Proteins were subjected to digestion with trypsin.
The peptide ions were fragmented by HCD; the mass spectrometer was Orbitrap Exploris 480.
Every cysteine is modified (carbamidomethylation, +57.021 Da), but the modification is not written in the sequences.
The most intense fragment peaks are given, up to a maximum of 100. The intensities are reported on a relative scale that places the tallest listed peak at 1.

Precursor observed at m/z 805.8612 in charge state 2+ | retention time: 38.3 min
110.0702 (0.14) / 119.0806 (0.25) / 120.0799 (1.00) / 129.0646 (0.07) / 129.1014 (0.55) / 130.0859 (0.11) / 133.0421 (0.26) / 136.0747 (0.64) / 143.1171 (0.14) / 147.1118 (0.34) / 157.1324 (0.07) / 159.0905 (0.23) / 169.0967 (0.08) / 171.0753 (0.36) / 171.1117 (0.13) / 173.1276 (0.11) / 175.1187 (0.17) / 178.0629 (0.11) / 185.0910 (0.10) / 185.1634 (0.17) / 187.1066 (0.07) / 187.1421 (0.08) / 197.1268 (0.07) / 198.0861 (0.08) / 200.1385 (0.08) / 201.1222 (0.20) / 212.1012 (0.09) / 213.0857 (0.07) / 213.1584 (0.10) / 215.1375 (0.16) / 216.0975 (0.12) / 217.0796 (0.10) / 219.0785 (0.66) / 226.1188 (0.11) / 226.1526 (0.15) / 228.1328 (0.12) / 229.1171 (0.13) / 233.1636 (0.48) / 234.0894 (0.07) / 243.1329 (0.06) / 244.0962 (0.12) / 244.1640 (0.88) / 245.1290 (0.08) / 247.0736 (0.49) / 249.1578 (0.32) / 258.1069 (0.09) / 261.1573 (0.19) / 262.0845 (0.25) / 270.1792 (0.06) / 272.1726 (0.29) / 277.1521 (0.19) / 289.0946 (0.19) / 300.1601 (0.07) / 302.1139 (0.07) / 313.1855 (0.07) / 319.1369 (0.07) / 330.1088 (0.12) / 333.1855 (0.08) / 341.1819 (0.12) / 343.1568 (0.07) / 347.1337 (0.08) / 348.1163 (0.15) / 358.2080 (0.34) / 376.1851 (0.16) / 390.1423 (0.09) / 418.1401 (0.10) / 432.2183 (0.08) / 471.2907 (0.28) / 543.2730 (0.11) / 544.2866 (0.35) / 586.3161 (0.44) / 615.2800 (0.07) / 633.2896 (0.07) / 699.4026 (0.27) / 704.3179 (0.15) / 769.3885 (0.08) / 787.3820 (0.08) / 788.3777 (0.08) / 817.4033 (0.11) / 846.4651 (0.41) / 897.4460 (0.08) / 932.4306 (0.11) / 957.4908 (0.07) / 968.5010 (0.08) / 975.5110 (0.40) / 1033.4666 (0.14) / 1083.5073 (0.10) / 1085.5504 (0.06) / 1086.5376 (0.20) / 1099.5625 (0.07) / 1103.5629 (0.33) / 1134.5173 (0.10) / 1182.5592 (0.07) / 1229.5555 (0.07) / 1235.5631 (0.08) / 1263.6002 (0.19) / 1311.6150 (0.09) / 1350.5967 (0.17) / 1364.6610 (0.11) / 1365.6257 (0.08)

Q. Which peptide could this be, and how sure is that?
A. DMTCQEFIDLNPK (prob. 99%)

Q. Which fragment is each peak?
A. 147.11: y1, 244.16: y2, 358.21: y3, 471.29: y4, 586.32: y5, 699.40: y6, 846.47: y7, 975.51: y8, 1103.56: y9, 1263.60: y10, 1364.66: y11, 247.07: b2, 348.12: b3, 129.10: y1-H2O, 130.09: y1-NH3, 226.15: y2-H2O, 341.18: y3-NH3, 957.49: y8-H2O, 1085.55: y9-H2O, 1086.54: y9-NH3, 330.11: b3-H2O, 219.08: a2, 343.16: internal DLN, 376.19: internal FID, 390.14: internal TCQ, 418.14: internal CQE, 120.08: F immonium, 133.04: C(cam) immonium

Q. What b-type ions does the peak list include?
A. b2 and b3.

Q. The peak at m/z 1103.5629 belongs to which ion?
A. For m/z 1103.5629, the assignment is y9: the last 9 residues (QEFIDLNPK), charge 1+.